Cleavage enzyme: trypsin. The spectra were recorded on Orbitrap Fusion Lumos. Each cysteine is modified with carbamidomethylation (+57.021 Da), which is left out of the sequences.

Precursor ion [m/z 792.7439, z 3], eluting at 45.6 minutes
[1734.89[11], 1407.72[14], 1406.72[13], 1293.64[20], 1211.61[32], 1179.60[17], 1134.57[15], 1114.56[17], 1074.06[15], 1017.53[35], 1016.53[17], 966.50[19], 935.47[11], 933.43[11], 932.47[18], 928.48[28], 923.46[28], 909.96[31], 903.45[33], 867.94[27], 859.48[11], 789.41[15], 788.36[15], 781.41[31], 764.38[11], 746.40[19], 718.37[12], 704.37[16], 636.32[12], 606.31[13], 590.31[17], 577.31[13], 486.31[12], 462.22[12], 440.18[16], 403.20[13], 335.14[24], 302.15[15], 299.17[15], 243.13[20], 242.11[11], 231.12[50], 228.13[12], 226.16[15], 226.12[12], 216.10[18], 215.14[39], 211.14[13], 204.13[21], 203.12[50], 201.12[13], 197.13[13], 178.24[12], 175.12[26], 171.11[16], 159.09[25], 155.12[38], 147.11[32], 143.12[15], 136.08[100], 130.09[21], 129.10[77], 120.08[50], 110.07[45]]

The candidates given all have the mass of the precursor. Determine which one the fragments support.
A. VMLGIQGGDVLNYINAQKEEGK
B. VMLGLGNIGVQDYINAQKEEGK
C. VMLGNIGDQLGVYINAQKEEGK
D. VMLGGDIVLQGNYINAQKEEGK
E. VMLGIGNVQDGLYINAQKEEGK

A
Matched b and y ions stand at 14 for A, 10 for B, 10 for C, 11 for D and 10 for E.

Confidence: 99%
Fragment ions:
  129.10 y1-H2O
  130.09 y1-NH3
  136.08 imm. Y
  147.11 y1
  203.12 a2
  204.13 y2
  231.12 b2
  299.17 internal GIQ
  302.15 internal MLG
  462.22 y4
  590.31 y5
  718.37 y6
  789.41 y7
  867.94 y16^2+
  903.45 y8
  923.46 y17-NH3^2+
  1016.53 y9
  1179.60 y10
  1293.64 y11
  1406.72 y12
  1407.72 y12 iso1
  1734.89 y16